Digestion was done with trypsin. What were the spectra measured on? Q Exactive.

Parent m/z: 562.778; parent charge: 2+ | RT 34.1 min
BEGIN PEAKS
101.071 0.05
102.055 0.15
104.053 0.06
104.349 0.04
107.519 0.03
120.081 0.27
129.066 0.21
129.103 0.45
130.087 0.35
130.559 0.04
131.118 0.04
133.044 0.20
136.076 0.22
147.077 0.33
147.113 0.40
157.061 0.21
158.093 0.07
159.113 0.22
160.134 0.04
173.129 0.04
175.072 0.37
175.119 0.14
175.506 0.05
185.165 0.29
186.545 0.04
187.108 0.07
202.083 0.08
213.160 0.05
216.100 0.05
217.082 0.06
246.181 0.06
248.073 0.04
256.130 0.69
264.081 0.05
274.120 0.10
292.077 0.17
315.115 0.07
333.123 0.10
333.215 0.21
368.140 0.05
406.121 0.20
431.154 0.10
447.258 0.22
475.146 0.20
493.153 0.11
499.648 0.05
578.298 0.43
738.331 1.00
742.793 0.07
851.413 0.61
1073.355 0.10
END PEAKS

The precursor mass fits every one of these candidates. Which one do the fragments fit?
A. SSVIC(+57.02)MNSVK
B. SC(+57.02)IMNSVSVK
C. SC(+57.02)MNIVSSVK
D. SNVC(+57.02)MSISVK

A, SSVIC(+57.02)MNSVK.

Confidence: confident, 99%
Labelled peaks:
738.331: y6
256.130: b3-H2O
851.413: y7
129.103: y1-H2O
578.298: y5
147.113: y1
175.072: b2
130.087: y1-NH3
147.077: a2
185.165: VI-CO internal
447.258: y4
159.113: SV-CO internal
157.061: b2-H2O
333.215: y3
133.044: immonium C(cam)
406.121: C(+57.02)MN internal
292.077: C(+57.02)M internal
493.153: C(+57.02)MNS internal
333.123: MNS internal
202.083: NS internal
315.115: MNS-H2O internal
187.108: SV internal
104.053: immonium M
246.181: y2
213.160: VI internal